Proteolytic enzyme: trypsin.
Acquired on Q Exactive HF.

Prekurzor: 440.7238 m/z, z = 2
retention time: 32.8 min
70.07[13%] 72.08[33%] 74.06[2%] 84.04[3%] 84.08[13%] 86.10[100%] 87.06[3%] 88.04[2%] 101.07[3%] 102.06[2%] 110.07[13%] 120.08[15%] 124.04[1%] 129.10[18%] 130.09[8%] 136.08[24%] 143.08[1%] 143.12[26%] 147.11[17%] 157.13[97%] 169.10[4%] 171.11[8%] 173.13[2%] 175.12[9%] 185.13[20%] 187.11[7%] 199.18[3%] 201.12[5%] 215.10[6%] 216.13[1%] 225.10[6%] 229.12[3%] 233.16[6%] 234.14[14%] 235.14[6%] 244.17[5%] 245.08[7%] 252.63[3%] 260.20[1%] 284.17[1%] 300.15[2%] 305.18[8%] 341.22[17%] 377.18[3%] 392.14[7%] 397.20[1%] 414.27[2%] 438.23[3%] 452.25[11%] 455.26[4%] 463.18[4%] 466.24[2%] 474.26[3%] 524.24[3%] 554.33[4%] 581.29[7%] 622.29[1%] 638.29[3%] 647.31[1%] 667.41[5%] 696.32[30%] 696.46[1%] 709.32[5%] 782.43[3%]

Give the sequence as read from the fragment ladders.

Neutral mass 879.433 Da (precursor m/z 440.7238, 2+).

Stepping through the y ions from the C-terminus, beginning from water plus a proton (19.018):
y1 147.11: +128.09 = K
y2 234.14: +87.03 = S
y3 305.18: +71.04 = A
y4 452.25: +147.07 = F
y5 581.29: +129.04 = E
y6 696.32: +115.03 = D
The last y ion falls 184.12 short of MH+, which corresponds to maybe A + L/I; order not shown

b series, reading in from the N-terminus, initial value a proton (1.007):
b2 185.13: +184.12 = maybe A + L/I; order not shown
b3 300.15: +115.02 = D

What the steps support is (184.12 Da)DEFASK; they leave the rest open.

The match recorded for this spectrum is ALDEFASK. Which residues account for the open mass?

- AL: calculated 184.121, observed 184.12
Total: 879.434 Da calculated, 879.433 Da from the precursor.

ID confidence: confident, 99%
Peak annotations:
84.04 → E-H2O immonium
84.08 → K-NH3 immonium
86.10 → L/I immonium
88.04 → D immonium
102.06 → E immonium
120.08 → F immonium
129.10 → y1-H2O+
130.09 → y1-NH3+
147.11 → y1+
157.13 → a2+
185.13 → b2+
201.12 → int. LD-CO
216.13 → y2-H2O+
229.12 → int. LD
234.14 → y2+
245.08 → int. DE
300.15 → b3+
305.18 → y3+
392.14 → int. DEF
452.25 → y4+
463.18 → int. DEFA
581.29 → y5+
696.32 → y6+
Likely co-fragmented peptide: VDIVNPPK (2+, m/z 441.26): b2+ 215.10, y2+ 244.17, y3+ 341.22, y5+ 554.33, y6+ 667.41, y7+ 782.43